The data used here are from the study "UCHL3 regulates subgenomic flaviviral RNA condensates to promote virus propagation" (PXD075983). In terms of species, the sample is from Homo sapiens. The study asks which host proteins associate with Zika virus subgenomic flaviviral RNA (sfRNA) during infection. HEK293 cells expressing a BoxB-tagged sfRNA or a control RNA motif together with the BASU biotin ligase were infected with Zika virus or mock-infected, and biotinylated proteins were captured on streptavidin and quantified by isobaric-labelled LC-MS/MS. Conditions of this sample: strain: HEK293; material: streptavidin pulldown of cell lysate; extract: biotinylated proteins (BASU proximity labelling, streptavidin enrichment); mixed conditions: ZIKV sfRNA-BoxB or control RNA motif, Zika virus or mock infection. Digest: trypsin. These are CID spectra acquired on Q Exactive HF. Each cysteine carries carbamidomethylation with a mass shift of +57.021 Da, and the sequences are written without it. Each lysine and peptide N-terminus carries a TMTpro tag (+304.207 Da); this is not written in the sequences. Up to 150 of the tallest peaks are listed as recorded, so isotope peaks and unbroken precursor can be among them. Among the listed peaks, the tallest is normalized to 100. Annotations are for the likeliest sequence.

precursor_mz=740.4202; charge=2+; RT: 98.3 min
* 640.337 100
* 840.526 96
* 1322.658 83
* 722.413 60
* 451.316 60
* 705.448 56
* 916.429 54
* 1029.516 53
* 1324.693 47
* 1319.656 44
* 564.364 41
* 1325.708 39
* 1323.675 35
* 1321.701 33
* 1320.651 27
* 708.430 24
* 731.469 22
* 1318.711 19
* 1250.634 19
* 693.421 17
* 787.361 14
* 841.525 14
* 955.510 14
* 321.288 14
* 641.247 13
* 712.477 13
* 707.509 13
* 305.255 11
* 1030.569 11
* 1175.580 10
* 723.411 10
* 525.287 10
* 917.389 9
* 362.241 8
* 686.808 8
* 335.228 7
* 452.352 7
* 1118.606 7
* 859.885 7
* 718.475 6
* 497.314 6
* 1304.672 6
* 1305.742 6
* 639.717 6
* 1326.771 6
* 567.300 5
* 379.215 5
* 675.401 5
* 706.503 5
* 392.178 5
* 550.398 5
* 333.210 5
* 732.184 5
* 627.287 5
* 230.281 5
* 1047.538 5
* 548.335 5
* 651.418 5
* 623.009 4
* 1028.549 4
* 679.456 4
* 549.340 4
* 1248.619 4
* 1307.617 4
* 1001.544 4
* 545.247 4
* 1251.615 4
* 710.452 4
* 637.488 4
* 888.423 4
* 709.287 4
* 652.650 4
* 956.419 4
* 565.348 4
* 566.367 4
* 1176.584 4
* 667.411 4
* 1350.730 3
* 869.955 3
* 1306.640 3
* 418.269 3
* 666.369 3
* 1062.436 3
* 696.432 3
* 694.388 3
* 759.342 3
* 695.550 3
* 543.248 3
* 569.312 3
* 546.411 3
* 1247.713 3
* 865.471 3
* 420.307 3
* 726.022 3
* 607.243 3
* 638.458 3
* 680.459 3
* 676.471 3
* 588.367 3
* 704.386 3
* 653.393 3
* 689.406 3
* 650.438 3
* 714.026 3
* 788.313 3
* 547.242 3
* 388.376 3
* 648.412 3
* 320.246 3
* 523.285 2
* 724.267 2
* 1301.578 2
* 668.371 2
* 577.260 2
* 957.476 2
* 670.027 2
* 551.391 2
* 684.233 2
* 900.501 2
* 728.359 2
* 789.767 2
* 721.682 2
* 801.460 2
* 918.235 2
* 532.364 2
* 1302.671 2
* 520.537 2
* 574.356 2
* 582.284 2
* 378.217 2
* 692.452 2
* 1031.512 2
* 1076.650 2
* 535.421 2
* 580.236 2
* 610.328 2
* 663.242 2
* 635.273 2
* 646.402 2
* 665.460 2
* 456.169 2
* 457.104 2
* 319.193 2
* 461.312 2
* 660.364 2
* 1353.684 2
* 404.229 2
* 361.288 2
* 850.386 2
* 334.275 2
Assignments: y1 (451.316) | y3 (693.421) | y4 (840.526) | y5 (955.510) | y6 (1118.606) | b1 (362.241) | b2 (525.287) | b3 (640.337) | b4 (787.361) | b5 (916.429) | b6 (1029.516) | a2 (497.314) | y4 isotope (841.525)
Interpretation: GYDFEIK (prob. 99%)
Mods: only the fixed ones | Chemical formula: C57[13C]14H108N10[15N]4O19 | Explained intensity: 30% | Bonds covered: 6 of 6 | From protein: Kinetochore protein NDC80 homolog (NDC80, O14777) | Neutral mass: 1478.826 Da